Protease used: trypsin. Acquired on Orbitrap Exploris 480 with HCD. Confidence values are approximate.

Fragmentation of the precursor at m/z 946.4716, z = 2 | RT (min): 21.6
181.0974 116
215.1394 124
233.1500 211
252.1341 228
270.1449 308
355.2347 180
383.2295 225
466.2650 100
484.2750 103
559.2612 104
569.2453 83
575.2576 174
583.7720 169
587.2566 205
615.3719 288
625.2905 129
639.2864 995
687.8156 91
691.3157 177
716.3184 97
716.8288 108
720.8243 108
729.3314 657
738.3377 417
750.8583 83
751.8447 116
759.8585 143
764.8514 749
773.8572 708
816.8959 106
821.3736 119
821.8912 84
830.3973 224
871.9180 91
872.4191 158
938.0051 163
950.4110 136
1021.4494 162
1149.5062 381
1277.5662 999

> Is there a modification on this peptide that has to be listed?
No modifications to list.

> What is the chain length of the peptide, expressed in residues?
18 residues long.

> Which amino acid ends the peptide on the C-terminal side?
L/I, leucine or isoleucine.

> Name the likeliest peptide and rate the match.
1. YAGASHPHEAQQPTAITL 0.99

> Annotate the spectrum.
y2-H2O 215.14, y2 233.15, internal PTA-H2O 252.13, internal PTA 270.14, internal PTAI 383.23, internal PTAIT 484.28, a6 559.26, b6-H2O 569.25, b11^2+ 575.26, b6 587.26, y6 615.37, b12^2+ 639.29, b13^2+ 687.82, internal PHEAQQ 691.32, b14-H2O^2+ 729.33, b14^2+ 738.34, b15-H2O^2+ 764.85, b15^2+ 773.86, b8 821.37, b16-NH3^2+ 821.89, b16^2+ 830.40, b17-H2O^2+ 871.92, b17-H2O^2+ isotope 872.42, b9 950.41, b10 1021.45, b11 1149.51, b12 1277.57

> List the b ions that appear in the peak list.
b6, b8, b9, b10, b11, b12, b13, b14, b15 and b16.

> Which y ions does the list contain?
y2 and y6.

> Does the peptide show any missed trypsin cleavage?
Zero.